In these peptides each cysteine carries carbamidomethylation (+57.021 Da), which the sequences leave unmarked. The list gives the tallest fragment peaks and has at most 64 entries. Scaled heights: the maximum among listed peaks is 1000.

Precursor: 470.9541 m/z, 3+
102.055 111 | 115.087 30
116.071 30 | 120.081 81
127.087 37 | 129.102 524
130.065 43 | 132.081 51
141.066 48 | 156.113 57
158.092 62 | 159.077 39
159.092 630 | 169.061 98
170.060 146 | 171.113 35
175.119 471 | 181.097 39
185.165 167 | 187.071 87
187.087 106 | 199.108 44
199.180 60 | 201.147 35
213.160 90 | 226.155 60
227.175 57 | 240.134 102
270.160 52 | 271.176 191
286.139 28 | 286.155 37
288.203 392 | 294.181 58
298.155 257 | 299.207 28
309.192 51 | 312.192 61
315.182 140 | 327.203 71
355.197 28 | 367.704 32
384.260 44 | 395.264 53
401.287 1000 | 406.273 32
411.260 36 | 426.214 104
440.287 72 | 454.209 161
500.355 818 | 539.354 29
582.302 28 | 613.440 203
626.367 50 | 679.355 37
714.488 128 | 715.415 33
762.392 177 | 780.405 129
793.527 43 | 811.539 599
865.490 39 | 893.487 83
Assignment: EGVWKPTLVILR (0.99)
Formula: C67H111N17O16
Calculated monoisotopic mass: 1409.8395 Da
Precursor error: +0.7 ppm
Explained intensity: 75%
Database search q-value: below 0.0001
From protein: Actin-related protein 2/3 complex subunit (A0A8C4H854)
Position in protein: 68-79
Protein's organism: Dicentrarchus labrax
Neutral mass: 1409.840 Da
Order not fixed by the main ion series: E1-G2, W4-K5
Ions assigned:
401.287	y3
500.355	y4
159.092	Imm-W
811.539	y7
175.119	y1
288.203	y2
613.440	y5
271.176	y2-NH3
185.165	LV-CO internal
454.209	b4-H2O
315.182	WK internal
780.405	b7-H2O
714.488	y6
102.055	a1
169.061	b2-H2O
213.160	LV internal
187.071	b2
893.487	b8-H2O
440.287	KPTL internal
327.203	KPT internal
158.092	y1-NH3
312.192	PTL internal
226.155	KP internal
199.180	IL-CO internal
294.181	PTL-H2O internal
227.175	IL internal
309.192	KPT-H2O internal
199.108	PT internal
384.260	y3-NH3
793.527	y7-H2O
181.097	PT-H2O internal
159.077	a2
679.355	b6-H2O
286.155	VW internal
411.260	PTLV internal
201.147	y3^2+
171.113	PT-CO internal
406.273	y7^2+
582.302	b5-H2O
286.139	b3

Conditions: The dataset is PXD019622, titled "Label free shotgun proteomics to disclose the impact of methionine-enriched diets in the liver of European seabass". The sample material stems from Dicentrarchus labrax. Protein cleavage by trypsin. Spectra from Q Exactive.